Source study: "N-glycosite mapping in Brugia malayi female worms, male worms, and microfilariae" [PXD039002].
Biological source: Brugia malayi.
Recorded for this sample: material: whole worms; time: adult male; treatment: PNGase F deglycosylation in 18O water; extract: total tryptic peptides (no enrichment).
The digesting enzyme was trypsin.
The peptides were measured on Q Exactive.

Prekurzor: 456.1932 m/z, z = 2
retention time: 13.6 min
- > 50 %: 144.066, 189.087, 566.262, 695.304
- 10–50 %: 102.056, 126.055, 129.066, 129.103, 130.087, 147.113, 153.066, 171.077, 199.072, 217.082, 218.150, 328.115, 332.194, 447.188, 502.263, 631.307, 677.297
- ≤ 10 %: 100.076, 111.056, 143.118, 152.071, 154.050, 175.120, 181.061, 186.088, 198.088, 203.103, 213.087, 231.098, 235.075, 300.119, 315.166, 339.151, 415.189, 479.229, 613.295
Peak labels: y1 +K = 147.113 | y2 +A = 218.150 | y3 +N = 332.194 | y4 +M[Oxidation] = 479.229 | y5 +S = 566.262 | y6 +E = 695.304 | b2 +DT = 217.082 | y1-H2O = 129.103 | y1-NH3 = 130.087 | y3-NH3 = 315.166 | y5-CH4SO = 502.263 | y6-CH4SO = 631.307 | y6-H2O = 677.297 | y6-H2O(2+) = 339.151 | b2-H2O = 199.072 | b3-H2O = 328.115 | a2 = 189.087 | parent-H2O(2+) = 447.188 | internal NA = 186.088 | internal TE-CO = 203.103 | internal TE-H2O = 213.087 | internal TE = 231.098 | internal SM[Oxidation] = 235.075 | imm. E = 102.056
Proposed peptide: DTESM[Oxidation]NAK
Confidence: almost certain
Not ruled out: none close
Formula: C34H58N10O17S
Calculated mass: 910.3702 Da
From protein: Protein disulfide-isomerase (pdi, A0A1S0S010)
Position in protein: 165-172
Species: Brugia malayi
Measured neutral mass: 910.372 Da
Residues the ladder does not order: D1-T2